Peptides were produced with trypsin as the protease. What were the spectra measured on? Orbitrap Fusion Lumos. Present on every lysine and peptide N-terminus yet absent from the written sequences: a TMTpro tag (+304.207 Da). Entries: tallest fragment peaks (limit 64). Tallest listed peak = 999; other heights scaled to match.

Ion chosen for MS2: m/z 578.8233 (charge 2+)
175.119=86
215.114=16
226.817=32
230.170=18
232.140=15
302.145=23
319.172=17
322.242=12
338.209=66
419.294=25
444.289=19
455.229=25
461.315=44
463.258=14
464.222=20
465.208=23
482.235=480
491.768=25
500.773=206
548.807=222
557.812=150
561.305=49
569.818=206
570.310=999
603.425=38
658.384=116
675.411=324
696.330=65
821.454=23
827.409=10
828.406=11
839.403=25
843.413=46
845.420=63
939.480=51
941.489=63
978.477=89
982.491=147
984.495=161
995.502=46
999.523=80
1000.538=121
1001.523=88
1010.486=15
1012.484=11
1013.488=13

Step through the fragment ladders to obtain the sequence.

The precursor ion at m/z 578.8233 carries charge 2+, so its neutral mass is 1155.632 Da.

Stepping through the y ions from the C-terminus, beginning from water plus a proton (19.018):
y1 175.119: +156.101 = R
y2 232.140: +57.021 = G
y3 319.172: +87.032 = S
y4 482.235: +163.063 = Y
y6 696.330: +214.095 = maybe D + V; order not shown
Difference between MH+ and the last y ion: 460.31 = R with the terminal +304.21

We read the b series from the N-terminus, starting from a proton (1.007):
b1 461.315: +460.308 = R with the terminal +304.21
b3 675.411: +214.096 = maybe D + V; order not shown

So far the sequence reads R(214.096 Da)YSGR, with masses in place of the unread parts.

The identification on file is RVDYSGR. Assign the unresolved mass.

214.096: VD, 214.095 by calculation
The whole peptide comes to 1155.632 Da, against 1155.632 measured.

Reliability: confident
Matched peaks:
175.12 → y1
215.11 → y2-NH3
232.14 → y2
302.15 → y3-NH3
319.17 → y3
461.32 → b1
463.26 → b5++
464.22 → y4-H2O
465.21 → y4-NH3
482.24 → y4
491.77 → b6++
569.82 → p-H2O++
570.31 → p-NH3++
658.38 → b3-NH3
675.41 → b3
696.33 → y6
821.45 → b4-NH3